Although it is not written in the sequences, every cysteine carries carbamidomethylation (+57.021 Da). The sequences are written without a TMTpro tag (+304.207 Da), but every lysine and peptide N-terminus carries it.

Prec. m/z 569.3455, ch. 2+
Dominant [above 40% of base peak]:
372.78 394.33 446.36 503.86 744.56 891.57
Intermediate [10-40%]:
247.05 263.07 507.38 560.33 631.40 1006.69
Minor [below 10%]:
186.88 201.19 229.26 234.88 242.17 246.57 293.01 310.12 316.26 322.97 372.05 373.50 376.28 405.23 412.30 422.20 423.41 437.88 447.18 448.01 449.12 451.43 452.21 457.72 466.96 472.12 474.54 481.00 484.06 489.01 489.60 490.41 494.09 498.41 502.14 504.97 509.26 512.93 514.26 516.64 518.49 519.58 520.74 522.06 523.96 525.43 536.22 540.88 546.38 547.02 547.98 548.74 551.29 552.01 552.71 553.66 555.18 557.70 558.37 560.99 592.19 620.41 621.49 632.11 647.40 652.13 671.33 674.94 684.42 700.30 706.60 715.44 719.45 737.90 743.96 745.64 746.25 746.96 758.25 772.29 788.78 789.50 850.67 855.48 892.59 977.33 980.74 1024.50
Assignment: NVLIFDL
Certainty: 0.99
Formula: C48[13C]7H89N9[15N]2O14; Mass error: -0.1 ppm; Share of listed intensity explained: 44%; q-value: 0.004; Residues whose order the peaks leave open: none
Marked peaks:
744.56 b4
394.33 y3
891.57 b5
560.33 precursor-H2O 2+
631.40 b3
247.05 y2
1006.69 b6
507.38 y4
376.28 y3-H2O
518.49 b2
745.64 b4 13C
490.41 a2
620.41 y5
892.59 b5 13C
719.45 y6
519.58 b2 13C

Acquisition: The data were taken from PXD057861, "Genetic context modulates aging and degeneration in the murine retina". Organism(s): Mus musculus. Digested with trypsin. Which instrument and fragmentation? Orbitrap Eclipse and CID. Fragment tolerance: 0.5 m/z.